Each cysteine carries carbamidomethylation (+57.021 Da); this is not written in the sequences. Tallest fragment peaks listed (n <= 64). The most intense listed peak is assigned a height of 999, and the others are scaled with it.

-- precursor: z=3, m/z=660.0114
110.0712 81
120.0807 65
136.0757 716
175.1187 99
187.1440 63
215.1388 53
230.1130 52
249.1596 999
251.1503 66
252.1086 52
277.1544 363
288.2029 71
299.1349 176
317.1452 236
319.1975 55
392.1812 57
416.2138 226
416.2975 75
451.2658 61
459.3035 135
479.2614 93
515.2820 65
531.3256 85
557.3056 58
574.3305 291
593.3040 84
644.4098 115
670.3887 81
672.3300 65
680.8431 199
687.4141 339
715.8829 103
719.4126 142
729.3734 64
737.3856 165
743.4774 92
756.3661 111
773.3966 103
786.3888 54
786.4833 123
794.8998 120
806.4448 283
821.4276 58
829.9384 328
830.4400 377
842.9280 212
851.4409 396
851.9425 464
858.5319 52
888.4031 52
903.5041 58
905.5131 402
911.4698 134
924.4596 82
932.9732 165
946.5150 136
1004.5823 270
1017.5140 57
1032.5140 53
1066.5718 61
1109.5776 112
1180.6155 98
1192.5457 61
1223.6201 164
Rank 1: LYLDIHNYCVLDK(+43.01)LR
Confidence: fairly confident, 90%
Lower-ranked matches: nothing close
Theoretical neutral mass: 1977.0142 Da
Share of listed intensity explained: 59%
Cleavages seen: 14 of 14
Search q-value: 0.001
Protein match: Cytokine-like protein 1 (CYTL1, Q9NRR1)
Position in protein: 61-75
Species: Homo sapiens
Order not shown by the fragments: none
Interpreted peaks: imm(H) = 110.0712, imm(Y) = 136.0757, y1 = 175.1187, a2 = 249.1596, int. IH = 251.1503, int. HN = 252.1086, b2 = 277.1544, y2 = 288.2029, int. YLD = 392.1812, y3 = 459.3035, int. LDIH = 479.2614, y4-NH3 = 557.3056, y4 = 574.3305, y5-NH3 = 670.3887, y10-NH3^2 = 672.3300, y10^2 = 680.8431, y5 = 687.4141, y11^2 = 737.3856, y12-NH3^2 = 786.3888, y6 = 786.4833, y12^2 = 794.8998, y13-NH3^2 = 842.9280, y13^2 = 851.4409, y13^2 isotope = 851.9425, y14-NH3^2 = 924.4596, y14^2 = 932.9732, y7 = 946.5150, b8 = 1032.5140, y8 = 1109.5776, b9 = 1192.5457, y9 = 1223.6201

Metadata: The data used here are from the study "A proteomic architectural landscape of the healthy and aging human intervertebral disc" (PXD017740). The sample was prepared from Homo sapiens. Recorded for this sample: material: intervertebral disc; extract: 4M guanidine hydrochloride extract, tryptic peptides; fraction: high pH reversed-phase fraction 2. Digestion: trypsin. The measurements used Orbitrap Fusion Lumos as the mass spectrometer and HCD for fragmentation.